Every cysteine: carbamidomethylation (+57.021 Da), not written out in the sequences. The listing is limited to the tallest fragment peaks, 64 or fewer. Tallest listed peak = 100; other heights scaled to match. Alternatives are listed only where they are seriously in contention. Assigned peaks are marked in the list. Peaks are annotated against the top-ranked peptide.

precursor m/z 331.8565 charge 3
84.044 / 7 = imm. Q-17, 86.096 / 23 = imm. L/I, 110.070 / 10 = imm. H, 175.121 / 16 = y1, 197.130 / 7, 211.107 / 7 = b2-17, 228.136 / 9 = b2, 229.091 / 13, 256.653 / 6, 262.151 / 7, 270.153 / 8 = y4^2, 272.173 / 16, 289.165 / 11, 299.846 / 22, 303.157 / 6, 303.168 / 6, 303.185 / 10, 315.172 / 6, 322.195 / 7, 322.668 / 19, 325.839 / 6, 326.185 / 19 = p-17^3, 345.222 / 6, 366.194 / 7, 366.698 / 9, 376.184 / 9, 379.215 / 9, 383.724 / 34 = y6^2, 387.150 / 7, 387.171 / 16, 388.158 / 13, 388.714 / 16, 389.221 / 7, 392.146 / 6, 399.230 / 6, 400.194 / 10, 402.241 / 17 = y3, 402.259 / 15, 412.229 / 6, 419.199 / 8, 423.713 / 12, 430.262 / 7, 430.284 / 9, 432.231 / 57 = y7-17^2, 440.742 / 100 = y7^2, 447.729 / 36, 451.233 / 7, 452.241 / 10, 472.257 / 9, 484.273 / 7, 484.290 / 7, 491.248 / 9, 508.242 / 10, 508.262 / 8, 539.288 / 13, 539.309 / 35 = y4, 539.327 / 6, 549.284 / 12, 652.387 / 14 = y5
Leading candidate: LNNLHVQR (confident)
Modifications: none | Chemical formula: C42H72N16O12 | Calculated mass: 992.5516 Da | Explained intensity: 44% | Bond coverage: 6 of 7 | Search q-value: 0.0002 | Protein match: Glucose-induced degradation protein 8 homolog (GID8, Q9NWU2) | Position in protein: 19-26 | Protein's organism: Homo sapiens | Observed mass: 992.548 Da | Stretches of unproven order: V6-Q7

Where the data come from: Species sampled: Homo sapiens. Recorded for this sample: material: induced pluripotent stem cells; strain: 32R1-P32. The proteins had been digested by trypsin. Instrument: TripleTOF 5600.